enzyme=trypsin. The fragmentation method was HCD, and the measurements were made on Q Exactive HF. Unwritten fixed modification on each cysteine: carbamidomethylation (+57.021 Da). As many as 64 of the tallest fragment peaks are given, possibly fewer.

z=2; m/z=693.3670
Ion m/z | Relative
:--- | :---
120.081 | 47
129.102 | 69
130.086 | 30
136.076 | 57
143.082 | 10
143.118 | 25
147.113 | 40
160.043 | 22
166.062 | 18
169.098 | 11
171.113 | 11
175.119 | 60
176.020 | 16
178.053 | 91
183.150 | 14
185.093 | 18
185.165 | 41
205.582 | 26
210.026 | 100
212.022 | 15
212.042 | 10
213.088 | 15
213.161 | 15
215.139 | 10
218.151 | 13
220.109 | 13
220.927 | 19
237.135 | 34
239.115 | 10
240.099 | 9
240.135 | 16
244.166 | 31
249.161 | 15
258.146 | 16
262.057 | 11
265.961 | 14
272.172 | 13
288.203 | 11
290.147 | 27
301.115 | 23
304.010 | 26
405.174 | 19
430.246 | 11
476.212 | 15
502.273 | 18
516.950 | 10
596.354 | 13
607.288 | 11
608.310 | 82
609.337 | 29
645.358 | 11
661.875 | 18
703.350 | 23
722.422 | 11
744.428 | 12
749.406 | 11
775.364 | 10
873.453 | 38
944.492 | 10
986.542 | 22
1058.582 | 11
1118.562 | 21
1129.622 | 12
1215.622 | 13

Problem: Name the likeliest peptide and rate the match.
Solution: GIPDSGHLYASIR (0.99)

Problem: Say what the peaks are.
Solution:
m/z 175.119: y1
m/z 288.203: y2
m/z 609.337: y5
m/z 722.422: y6
m/z 430.246: y7++
m/z 502.273: y9++
m/z 1118.562: y10
m/z 1215.622: y11
m/z 608.310: y11++
m/z 171.113: b2
m/z 143.118: a2
m/z 607.288: internal PDSGHL
m/z 136.076: imm Y

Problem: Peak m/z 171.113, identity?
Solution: That peak, m/z 171.113, is b2: the first 2 residues (GI), charge 1+.

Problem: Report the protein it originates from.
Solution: Presequence protease, mitochondrial (PITRM1, Q5JRX3), residues 713 to 725.

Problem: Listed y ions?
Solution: y1, y2, y5, y6, y7, y9, y10 and y11.